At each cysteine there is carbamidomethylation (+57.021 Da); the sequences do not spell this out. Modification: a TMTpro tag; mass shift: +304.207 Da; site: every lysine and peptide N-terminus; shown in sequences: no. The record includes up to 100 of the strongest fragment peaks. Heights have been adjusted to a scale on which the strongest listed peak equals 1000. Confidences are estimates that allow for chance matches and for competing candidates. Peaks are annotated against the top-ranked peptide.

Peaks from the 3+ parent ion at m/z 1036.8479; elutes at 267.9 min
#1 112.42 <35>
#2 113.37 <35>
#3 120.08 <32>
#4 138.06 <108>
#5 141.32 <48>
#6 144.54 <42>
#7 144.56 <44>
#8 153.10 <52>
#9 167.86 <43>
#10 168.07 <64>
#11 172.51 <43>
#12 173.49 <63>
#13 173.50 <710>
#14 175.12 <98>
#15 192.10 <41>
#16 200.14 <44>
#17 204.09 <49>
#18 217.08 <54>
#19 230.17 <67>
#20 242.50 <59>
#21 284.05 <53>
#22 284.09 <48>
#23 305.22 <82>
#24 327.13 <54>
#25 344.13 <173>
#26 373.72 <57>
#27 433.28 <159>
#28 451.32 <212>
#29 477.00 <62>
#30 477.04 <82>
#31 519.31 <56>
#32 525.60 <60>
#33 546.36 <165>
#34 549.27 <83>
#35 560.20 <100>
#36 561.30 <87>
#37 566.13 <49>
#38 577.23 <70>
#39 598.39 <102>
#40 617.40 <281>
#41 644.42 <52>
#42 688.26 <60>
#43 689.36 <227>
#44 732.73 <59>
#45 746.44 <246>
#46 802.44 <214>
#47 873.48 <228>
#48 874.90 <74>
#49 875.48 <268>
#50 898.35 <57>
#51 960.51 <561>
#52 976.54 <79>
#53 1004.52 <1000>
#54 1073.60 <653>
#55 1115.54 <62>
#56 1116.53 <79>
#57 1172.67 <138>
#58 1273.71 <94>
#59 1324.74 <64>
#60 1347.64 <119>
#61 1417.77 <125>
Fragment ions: 175.12 is y1, 217.08 is DT internal, 305.22 is cleaved tag, 344.13 is PMD internal, 433.28 is b1, 546.36 is b2, 560.20 is PMDTD internal, 561.30 is y5, 617.40 is b3, 688.26 is PMDTDQ internal, 689.36 is y6, 746.44 is b4, 802.44 is y7, 873.48 is y8, 875.48 is b5, 960.51 is y9, 1004.52 is b6, 1073.60 is y10, 1172.67 is y11, 1273.71 is y12, 1347.64 is b9, 1417.77 is y14
Peptide matches:
  QLAEEEPMDTDQGSTVLSAIQSEVAR: 99%
Molecular formula: C123[13C]7H215N33[15N]2O50S
Calculated mass: 3107.5253 Da
Precursor mass error: -1.1 ppm
Organism: Mus musculus
Measured neutral mass: 3107.522 Da
Stretches of unproven order: P7-D9, T10-Q12, G13-S14, S22-A25

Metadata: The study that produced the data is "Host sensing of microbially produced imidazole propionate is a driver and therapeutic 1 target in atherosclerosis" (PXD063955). In terms of species, the sample is from Mus musculus. The study tests whether the microbial metabolite imidazole propionate (ImP) drives atherosclerosis through the imidazoline-1 receptor in myeloid cells. Mouse bone marrow-derived macrophages and embryonic fibroblasts were treated in vitro with or without ImP (10 µM), with or without the receptor antagonist AGN192403, for 3 h, then analysed by proteomics and phosphoproteomics. The proteins were cleaved with trypsin. Which instrument and fragmentation? Orbitrap Fusion and HCD.